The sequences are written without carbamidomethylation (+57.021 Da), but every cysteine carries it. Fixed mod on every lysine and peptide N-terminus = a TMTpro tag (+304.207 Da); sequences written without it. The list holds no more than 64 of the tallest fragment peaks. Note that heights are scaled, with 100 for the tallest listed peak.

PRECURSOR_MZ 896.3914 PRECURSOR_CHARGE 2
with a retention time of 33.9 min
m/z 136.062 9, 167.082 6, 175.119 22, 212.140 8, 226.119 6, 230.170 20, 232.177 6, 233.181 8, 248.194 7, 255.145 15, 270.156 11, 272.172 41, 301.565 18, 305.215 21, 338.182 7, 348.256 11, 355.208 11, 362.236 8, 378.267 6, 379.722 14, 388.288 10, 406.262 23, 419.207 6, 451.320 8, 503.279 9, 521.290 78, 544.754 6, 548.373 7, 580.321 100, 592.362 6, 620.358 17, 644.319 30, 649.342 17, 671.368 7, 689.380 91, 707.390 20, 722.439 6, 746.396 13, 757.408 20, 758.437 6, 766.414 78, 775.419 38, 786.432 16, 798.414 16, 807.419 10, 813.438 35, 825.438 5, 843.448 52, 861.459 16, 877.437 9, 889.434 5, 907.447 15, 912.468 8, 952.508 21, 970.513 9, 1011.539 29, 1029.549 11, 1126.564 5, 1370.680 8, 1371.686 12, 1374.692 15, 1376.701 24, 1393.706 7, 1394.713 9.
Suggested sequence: TDVS[+79.9663]PPS[+79.9663]PQM[+15.9949]PR (confident)
Mods: phosphorylation on S4, phosphorylation on S7 and oxidation on M10
Precursor error: +2.6 ppm
Share of listed intensity explained: 43%
Source protein: Calmodulin-regulated spectrin-associated protein 1 (Camsap1, A2AHC3)
Residues: 547-558
Measured neutral mass: 1790.768 Da
Explained peaks: y5-CH4SO (580.321); b4-H3PO4 (689.380); b2 (521.290); y2 (272.172); y5 (644.319); b1 (406.262); y1 (175.119); intact tag (305.215); b3 (620.358); b5-H3PO4 (786.432); y8-H3PO4 (907.447); y2-NH3 (255.145); y3-CH4SO (355.208); b2-H2O (503.279); a1 (378.267); y3 (419.207); a3 (592.362)

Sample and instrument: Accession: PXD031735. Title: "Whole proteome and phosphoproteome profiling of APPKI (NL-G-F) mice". The biological source of the sample is Mus musculus. The sample: material: brain. Protein digestion was performed with trypsin. Run on Q Exactive HF, fragmented with HCD.